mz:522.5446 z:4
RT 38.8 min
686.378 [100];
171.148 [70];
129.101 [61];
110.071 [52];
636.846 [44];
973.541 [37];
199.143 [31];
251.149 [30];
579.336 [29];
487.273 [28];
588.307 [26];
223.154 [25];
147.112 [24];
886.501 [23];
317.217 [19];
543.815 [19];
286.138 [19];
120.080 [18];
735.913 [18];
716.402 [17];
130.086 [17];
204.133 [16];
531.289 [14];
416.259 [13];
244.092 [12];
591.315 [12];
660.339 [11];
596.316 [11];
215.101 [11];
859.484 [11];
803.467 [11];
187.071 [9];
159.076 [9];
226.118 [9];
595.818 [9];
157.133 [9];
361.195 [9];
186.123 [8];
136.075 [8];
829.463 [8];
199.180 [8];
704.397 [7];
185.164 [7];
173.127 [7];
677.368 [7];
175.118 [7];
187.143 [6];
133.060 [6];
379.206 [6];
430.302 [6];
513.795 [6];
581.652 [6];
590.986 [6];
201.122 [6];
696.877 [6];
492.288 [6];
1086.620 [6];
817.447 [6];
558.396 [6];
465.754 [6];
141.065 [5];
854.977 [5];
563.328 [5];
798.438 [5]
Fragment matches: 147.112 is y1 +K | 204.133 is y2 +G | 317.217 is y3 +L | 430.302 is y4 +L | 558.396 is y5 +K | 513.795 is y9++ | 798.438 is y14++ | 854.977 is y15++ +L | 251.149 is b2 +HL | 379.206 is b3 +Q | 492.288 is b4 +L | 563.328 is b5 +A | 531.289 is b9++ | 595.818 is b10++ +E | 660.339 is b11++ +E | 590.986 is b15+++ | 129.101 is y1-H2O | 130.086 is y1-NH3 | 186.123 is y2-H2O | 361.195 is b3-H2O | 223.154 is a2 | 110.071 is H immonium | 591.315 is b15+++ isotope | 596.316 is b10++ isotope
Leading candidate: HLQLAIRNDEELN(-17.03)KLLGK (0.75); alternatively anything else (0.25)

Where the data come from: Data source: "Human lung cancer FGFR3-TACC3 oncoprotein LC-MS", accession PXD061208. Sample organism: Homo sapiens. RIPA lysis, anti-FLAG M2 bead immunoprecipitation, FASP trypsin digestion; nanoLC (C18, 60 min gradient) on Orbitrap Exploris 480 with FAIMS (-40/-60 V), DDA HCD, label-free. Recorded for this sample: strain: A549; material: cell lysate immunoprecipitate; extract: anti-FLAG immunoprecipitation. Proteins were cut into peptides with trypsin. Instrument: Orbitrap Exploris 480, HCD.